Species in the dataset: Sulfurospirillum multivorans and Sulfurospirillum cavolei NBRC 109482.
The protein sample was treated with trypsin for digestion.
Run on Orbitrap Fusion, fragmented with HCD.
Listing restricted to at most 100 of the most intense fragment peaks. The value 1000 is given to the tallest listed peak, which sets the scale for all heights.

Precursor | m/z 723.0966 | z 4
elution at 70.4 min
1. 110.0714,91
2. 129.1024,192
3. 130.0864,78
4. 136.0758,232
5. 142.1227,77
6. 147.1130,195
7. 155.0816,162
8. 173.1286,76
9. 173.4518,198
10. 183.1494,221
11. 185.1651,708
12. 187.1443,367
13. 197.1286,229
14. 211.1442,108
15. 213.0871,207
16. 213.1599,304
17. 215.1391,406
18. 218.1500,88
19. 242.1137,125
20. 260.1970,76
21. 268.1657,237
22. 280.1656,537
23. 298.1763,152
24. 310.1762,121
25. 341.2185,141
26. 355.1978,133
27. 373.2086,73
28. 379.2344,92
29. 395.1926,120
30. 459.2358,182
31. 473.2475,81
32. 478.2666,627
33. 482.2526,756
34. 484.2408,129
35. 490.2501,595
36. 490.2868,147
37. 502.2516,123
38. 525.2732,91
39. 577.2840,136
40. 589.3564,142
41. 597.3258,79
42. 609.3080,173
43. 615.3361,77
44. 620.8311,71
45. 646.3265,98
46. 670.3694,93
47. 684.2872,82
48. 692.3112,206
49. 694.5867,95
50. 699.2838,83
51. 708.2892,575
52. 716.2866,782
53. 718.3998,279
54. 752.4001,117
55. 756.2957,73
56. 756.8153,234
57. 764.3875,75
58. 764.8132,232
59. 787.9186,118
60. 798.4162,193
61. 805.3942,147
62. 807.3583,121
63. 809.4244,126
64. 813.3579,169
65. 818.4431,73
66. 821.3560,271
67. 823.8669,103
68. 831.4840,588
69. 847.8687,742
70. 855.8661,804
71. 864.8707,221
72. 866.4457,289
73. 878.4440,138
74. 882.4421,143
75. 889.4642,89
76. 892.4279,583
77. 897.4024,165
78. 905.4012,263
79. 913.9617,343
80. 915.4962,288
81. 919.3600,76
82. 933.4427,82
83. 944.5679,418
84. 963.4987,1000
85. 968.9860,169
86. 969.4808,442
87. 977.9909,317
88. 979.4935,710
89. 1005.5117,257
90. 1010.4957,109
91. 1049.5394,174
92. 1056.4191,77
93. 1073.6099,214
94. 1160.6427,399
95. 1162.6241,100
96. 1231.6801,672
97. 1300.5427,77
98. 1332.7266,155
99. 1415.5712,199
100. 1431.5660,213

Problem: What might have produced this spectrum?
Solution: TSDWHEYHM[Oxidation]LDPISVVPGSIMPAYK - confident

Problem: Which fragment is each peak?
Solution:
imm H	110.0714
y1-H2O+	129.1024
y1-NH3+	130.0864
imm Y	136.0758
y1+	147.1130
int(PGS)	242.1137
int(PIS-H2O)	280.1656
int(PIS)	298.1763
y2+	310.1762
int(PGSI)	355.1978
y9-H2O++	473.2475
y4+	478.2666
y9++	482.2526
y5+	609.3080
b11++	716.2866
b6+	756.2957
b12++	764.8132
y7+	809.4244
b13++	821.3560
b14-H2O++	855.8661
b14++	864.8707
y8+	866.4457
b15-H2O++	905.4012
b7+	919.3600
y9+	963.4987
b8+	1056.4191
b11+	1431.5660

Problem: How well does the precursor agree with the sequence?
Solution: The error is +2.1 ppm, given a calculated m/z of 723.0951.

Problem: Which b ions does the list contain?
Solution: b6, b7, b8, b11, b12, b13 and b14.